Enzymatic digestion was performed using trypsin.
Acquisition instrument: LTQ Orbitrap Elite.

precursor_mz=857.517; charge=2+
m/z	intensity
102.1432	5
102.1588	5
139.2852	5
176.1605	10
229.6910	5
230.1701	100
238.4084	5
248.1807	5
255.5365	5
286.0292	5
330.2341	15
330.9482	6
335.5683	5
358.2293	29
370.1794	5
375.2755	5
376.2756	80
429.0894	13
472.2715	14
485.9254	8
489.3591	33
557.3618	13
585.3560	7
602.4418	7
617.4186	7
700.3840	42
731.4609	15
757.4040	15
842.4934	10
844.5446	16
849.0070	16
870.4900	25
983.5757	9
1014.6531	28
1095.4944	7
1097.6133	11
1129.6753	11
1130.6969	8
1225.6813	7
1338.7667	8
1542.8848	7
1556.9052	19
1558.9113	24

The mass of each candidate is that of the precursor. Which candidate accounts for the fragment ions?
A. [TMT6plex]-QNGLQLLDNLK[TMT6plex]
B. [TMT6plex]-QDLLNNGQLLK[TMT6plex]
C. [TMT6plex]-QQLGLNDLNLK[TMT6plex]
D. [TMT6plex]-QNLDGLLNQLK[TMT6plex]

D

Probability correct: 0.99
Interpreted peaks: whole tag at 230.1701, a1+ at 330.2341, b1+ at 358.2293, y1+ at 376.2756, b2+ at 472.2715, y2+ at 489.3591, a3+ at 557.3618, b3+ at 585.3560, y3+ at 617.4186, b4+ at 700.3840, y4+ at 731.4609, b5+ at 757.4040, a6+ at 842.4934, y5+ at 844.5446, parent-NH3++ at 849.0070, b6+ at 870.4900, b7+ at 983.5757, y7+ at 1014.6531, b8+ at 1097.6133, y8+ at 1129.6753, b9+ at 1225.6813, b10+ at 1338.7667